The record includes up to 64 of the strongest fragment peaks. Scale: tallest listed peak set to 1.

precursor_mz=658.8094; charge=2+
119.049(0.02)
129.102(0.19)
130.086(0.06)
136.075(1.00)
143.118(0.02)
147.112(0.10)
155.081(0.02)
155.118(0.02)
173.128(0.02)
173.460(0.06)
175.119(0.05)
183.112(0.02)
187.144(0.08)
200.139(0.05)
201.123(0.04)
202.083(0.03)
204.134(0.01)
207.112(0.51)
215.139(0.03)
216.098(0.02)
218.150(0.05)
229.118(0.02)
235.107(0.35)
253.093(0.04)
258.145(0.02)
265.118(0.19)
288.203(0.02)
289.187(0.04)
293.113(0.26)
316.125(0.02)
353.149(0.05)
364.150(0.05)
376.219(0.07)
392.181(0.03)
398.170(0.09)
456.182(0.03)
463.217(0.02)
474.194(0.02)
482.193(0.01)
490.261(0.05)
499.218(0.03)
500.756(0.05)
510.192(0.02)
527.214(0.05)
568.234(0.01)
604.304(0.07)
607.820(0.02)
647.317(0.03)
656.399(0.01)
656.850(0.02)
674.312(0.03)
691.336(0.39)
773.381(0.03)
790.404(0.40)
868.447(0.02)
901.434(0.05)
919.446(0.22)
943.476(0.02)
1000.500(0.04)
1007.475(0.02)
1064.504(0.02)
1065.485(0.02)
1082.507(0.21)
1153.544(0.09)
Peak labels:
136.075: Imm-Y
207.112: a2
790.404: y8
691.336: y7
235.107: b2
293.113: internal YE
919.446: y9
1082.507: y10
265.118: internal YE-CO
129.102: y1-H2O
147.112: y1
398.170: b3
1153.544: y11
376.219: y4
604.304: y6
130.086: y1-NH3
218.150: y2
364.150: internal AYE
527.214: b4
901.434: y9-H2O
200.139: y2-H2O
490.261: y5
289.187: y3
201.123: y2-NH3
392.181: internal YEV
773.381: y8-NH3
674.312: y7-NH3
499.218: a4
202.083: internal SN
1065.485: y10-NH3
463.217: internal AYEV
1064.504: y10-H2O
229.118: internal EV
316.125: internal SNN
Best hit: YAYEVSNNSAAK
How sure: confident
Modified residues: none
Chemical formula: C57H85N15O21
Theoretical neutral mass: 1315.6044 Da
Intensity explained: 86%
Cleavages seen: 11 of 11

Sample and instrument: Mouse cecal microbial communities were incubated anaerobically in diluted medium with inulin, either unlabeled or uniformly 13C-labeled, to trace substrate assimilation into proteins by proteomic stable isotope probing. Samples were taken over a 24-hour time course (0–24 h) with biological replicates and analysed by label-free metaproteomics. Digest: trypsin. Recorded with HCD fragmentation (instrument: Orbitrap Fusion).